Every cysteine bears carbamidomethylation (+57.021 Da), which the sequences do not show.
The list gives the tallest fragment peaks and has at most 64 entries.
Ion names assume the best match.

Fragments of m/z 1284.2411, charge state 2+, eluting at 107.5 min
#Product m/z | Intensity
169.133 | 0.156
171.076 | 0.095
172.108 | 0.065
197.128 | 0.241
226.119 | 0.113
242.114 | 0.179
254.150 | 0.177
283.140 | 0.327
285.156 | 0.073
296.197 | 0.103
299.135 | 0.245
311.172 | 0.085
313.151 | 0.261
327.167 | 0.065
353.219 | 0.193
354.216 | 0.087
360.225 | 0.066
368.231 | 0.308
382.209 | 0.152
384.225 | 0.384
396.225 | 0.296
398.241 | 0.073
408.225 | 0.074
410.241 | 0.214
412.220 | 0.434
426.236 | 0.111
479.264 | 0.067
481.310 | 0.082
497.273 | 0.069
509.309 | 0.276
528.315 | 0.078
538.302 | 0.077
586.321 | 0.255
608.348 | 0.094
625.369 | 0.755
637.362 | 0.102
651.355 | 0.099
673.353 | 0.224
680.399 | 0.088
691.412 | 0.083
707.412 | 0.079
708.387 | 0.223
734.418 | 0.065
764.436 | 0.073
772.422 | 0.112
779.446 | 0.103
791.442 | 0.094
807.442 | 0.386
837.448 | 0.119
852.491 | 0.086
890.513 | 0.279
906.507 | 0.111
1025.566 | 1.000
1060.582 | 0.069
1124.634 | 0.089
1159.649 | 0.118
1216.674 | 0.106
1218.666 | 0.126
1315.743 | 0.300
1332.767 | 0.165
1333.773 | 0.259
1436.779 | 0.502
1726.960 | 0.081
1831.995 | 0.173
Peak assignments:
360.225,y_4
528.315,y_6
625.369,y_7
852.491,b_11
1332.767,b_17
1315.743,y_16-NH3
1333.773,b_17 isotope
Putative peptide: VGAAGLGGLGVGGLGVPGVGGLGGIPPAAAAK, 0.60
Measured neutral mass: 2566.468 Da

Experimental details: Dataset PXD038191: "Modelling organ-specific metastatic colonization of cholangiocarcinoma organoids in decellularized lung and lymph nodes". Sample organism: Homo sapiens. Conditions of this sample: material: decellularized lung tissue. Enzyme used for proteolysis: trypsin. The measurements used Orbitrap Fusion Lumos as the mass spectrometer and HCD for fragmentation.